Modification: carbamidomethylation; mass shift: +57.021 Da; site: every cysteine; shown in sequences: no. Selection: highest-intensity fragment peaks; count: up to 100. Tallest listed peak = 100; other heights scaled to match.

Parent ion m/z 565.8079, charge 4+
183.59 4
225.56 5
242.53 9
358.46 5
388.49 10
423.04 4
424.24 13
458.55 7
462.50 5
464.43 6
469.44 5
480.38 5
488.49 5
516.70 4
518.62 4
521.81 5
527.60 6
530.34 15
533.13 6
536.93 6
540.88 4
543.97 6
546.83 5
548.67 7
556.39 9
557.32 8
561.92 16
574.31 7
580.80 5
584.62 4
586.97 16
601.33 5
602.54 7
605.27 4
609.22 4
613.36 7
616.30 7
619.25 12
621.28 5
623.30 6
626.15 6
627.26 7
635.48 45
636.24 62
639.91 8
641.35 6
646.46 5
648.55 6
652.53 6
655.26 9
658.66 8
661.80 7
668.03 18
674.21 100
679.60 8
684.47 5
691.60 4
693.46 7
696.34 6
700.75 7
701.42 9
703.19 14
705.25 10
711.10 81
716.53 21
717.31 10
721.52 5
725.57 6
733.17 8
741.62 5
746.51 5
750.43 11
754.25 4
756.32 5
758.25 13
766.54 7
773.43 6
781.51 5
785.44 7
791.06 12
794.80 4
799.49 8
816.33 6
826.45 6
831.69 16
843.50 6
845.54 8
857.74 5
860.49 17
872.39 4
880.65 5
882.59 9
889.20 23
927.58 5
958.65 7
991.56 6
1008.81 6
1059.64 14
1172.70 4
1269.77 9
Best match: LQGGKDFNMPLTISRITPGSK, probability 99%
Calculated monoisotopic mass: 2259.2045 Da | Share of listed intensity explained: 24% | Bonds covered: 11 of 20 | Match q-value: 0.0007 | Protein: LIM domain-binding protein 3 isoform X1 (LDB3, A0A6J0ULN4) | Location: 17-37
Peak labels: 388.49 -> y4+ | 424.24 -> y12+++ | 530.34 -> y10++ | 586.97 -> y11++ | 635.48 -> y12++ | 716.53 -> y20+++ | 746.51 -> b7+ | 758.25 -> y14++ or y7+ | 831.69 -> y15++ | 845.54 -> y8+ | 860.49 -> b8+ | 889.20 -> y16++ | 958.65 -> y9+ | 991.56 -> b9+ | 1059.64 -> y10+ | 1172.70 -> y11+ | 1269.77 -> y12+

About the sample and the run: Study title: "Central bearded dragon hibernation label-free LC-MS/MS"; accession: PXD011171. The sample is from Pogona vitticeps. The study profiles transcriptome and proteome changes across the hibernation season in a reptile, the central bearded dragon. Brain, heart and skeletal muscle were taken from three male animals per time point; proteomics compared late hibernation with 2 months post-arousal using label-free quantification. Digestion was done with trypsin. Tandem mass spectra were obtained on Orbitrap Fusion Lumos. Fragment m/z values are accurate only to about 0.5.